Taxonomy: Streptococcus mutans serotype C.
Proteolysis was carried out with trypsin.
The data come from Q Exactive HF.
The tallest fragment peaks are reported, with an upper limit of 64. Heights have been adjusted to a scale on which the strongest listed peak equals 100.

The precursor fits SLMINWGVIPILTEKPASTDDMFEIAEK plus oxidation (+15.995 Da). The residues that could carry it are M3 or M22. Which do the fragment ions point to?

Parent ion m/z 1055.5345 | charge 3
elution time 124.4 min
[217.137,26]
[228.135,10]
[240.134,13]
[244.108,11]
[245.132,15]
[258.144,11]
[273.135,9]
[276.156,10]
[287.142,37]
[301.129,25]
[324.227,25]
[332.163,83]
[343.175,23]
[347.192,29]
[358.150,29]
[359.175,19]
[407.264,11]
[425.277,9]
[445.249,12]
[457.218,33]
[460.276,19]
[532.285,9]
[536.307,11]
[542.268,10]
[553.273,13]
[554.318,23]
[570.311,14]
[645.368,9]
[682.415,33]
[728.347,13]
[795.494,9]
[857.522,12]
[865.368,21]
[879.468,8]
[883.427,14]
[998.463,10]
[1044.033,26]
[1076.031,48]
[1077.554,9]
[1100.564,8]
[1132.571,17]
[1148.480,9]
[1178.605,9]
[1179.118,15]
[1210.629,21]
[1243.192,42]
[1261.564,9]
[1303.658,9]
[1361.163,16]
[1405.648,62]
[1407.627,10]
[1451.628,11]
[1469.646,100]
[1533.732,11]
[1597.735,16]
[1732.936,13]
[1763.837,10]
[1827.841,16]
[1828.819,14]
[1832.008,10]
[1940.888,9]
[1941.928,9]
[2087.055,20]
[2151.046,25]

The modified residue is M22: SLMINWGVIPILTEKPASTDDM[Oxidation]FEIAEK. Compatible with b3 at 332.163, y19²⁺ at 1076.031 and y13 at 1469.646: M22. Not compatible: M3.

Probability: 0.99
Fragment assignments: {"276.156": "y2", "347.192": "y3", "460.276": "y4", "883.427": "y7", "998.463": "y8", "1469.646": "y13", "1597.735": "y14", "1827.841": "y16", "2151.046": "y19", "1076.031": "y19²⁺", "1132.571": "y20²⁺", "1210.629": "y22²⁺", "1303.658": "y23²⁺", "332.163": "b3", "445.249": "b4", "258.144": "y2-H2O", "1405.648": "y13-CH4SO", "1451.628": "y13-H2O", "1763.837": "y16-CH4SO", "2087.055": "y19-CH4SO", "1044.033": "y19-CH4SO²⁺", "542.268": "b5-NH3", "728.347": "b6-NH3", "324.227": "int IPI", "343.175": "int WGV", "358.150": "int NWG", "359.175": "int MIN", "425.277": "int PILT", "457.218": "int NWGV", "554.318": "int PILTE", "682.415": "int PILTEK"}
Likely also present: SHPDEVEAPEGITFEVPTATAIVVNGINKEVVGQTAAYIR [z=4] - b8 865.368, y8 879.468, b11 1148.480, b12 1261.564, y16 1732.936, y17 1832.008